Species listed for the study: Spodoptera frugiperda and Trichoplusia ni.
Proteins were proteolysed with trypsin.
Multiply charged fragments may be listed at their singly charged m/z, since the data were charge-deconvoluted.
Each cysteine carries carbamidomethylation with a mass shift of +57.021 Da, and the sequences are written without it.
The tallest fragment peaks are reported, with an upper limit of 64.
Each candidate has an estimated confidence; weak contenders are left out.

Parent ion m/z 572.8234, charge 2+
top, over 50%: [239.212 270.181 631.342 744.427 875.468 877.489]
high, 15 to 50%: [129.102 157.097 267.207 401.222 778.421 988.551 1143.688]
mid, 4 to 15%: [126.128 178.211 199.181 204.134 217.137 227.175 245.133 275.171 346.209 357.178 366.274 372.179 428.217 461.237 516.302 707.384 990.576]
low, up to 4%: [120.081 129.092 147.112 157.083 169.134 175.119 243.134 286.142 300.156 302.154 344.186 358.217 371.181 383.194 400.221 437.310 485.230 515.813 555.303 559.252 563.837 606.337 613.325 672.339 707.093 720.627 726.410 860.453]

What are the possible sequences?
[Carbamyl]-ILMLGLDAAGK (85%)

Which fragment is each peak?
* 147.112 = y1
* 204.134 = y2
* 275.171 = y3
* 346.209 = y4
* 461.237 = y5
* 631.342 = y7
* 744.427 = y8
* 875.468 = y9
* 988.551 = y10
* 157.097 = b1
* 270.181 = b2
* 401.222 = b3
* 613.325 = y7-H2O
* 726.410 = y8-H2O
* 129.102 = a1
* 217.137 = LM-CO internal
* 245.133 = LM internal
* 286.142 = GLD internal
* 300.156 = LDA internal
* 302.154 = MLG internal
* 357.178 = GLDA internal
* 358.217 = LML internal

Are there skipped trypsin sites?
None.

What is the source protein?
ADP-ribosylation factor 6 (LOC118271985, A0A2H1V215, Spodoptera frugiperda), residues 16 to 26 (shared; other genes: 1).

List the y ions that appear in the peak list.
y1, y2, y3, y4, y5, y7, y8, y9 and y10.

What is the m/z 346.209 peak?
What appears at m/z 346.209 is y4, namely the last 4 residues (AAGK), charge 1+.